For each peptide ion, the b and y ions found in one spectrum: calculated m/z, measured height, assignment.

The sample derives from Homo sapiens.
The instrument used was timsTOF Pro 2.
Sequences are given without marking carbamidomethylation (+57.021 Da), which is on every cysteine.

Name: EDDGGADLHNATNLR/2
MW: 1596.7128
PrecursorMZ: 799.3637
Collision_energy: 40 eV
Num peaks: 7
503.29 74 y4
574.33 89 y5
660.21 69 b7
688.37 100 y6
825.43 35 y7
910.35 54 b9
1053.54 80 y9

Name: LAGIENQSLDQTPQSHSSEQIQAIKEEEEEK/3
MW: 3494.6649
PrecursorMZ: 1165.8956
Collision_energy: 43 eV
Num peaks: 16
276.16 49 y2
663.28 59 y5
726.38 44 b7
792.33 22 y6
920.42 39 y7
926.49 55 b9
957.46 56 y16²⁺
1033.50 53 y8
1041.52 21 b10
1104.54 24 y9
1113.53 94 y19²⁺
1228.08 16 y21²⁺
1232.60 71 y10
1342.14 100 y23²⁺
1417.20 92 b26²⁺
1571.23 79 y27²⁺

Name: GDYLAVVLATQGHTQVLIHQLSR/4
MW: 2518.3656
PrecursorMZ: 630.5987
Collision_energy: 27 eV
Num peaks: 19
336.12 93 b3
449.20 42 b4
520.24 60 b5
619.31 53 b6
640.35 41 y5
666.38 41 y11²⁺
718.38 60 b7
753.44 40 y6
758.92 56 y13²⁺
809.44 38 y14²⁺
844.96 100 y15²⁺
883.98 54 b17²⁺
901.51 47 y16²⁺
902.50 80 b9
951.04 42 y17²⁺
1000.57 56 y18²⁺
1036.09 79 y19²⁺
1129.62 37 b21²⁺
1194.70 4 y10

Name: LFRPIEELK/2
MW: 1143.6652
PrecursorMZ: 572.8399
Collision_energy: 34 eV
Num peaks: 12
260.20 14 y2
389.24 33 y3
417.26 2 b3
514.31 16 b4
518.28 12 y4
627.40 9 b5
728.42 15 y6
756.44 36 b6
884.52 27 y7
885.48 100 b7
998.57 19 b8
1031.59 10 y8

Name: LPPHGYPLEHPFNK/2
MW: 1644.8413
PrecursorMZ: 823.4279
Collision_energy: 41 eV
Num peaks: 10
261.16 99 y2
408.22 42 y3
505.28 62 y4
642.34 32 y5
665.34 100 b6
875.48 56 b8
1141.58 30 b10
1201.60 46 y10
1338.66 26 y11
1435.71 40 y12